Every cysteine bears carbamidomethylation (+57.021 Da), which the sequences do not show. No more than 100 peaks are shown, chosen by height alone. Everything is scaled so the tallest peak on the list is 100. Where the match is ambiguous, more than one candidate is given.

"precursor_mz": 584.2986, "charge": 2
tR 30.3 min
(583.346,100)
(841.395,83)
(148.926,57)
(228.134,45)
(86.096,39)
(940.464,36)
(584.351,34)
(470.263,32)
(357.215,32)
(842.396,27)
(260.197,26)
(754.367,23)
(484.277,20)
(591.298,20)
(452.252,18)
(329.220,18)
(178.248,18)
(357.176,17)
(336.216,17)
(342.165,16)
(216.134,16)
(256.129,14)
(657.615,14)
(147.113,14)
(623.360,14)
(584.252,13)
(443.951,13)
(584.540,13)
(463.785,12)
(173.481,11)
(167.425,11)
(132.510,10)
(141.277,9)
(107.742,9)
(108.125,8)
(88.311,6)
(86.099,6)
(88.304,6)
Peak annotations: 147.113 [y(1) +K] | 591.298 [y(5)] | 754.367 [y(6) +Y] | 841.395 [y(7) +S] | 940.464 [y(8) +V] | 228.134 [b(3) +GGI] | 357.215 [y(3)-H2O] | 86.096 [imm(L/I)] | 842.396 [y(7) M+1]
What it could be:
  GGIVSYTDEVK (0.99)
Molecular formula: C51H82N12O19
Theoretical neutral mass: 1166.5819 Da
Precursor mass error: +0.6 ppm
Intensity explained: 36%
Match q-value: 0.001
Precursor neutral mass: 1166.583 Da
Order taken from the database: G1-I3, T7-V10

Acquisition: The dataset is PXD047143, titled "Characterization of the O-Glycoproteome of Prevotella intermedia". organism=Prevotella intermedia ATCC 25611 = DSM 20706. The sample: strain: ATCC 25611. The enzyme used for digestion was trypsin. Run on Orbitrap Fusion Lumos.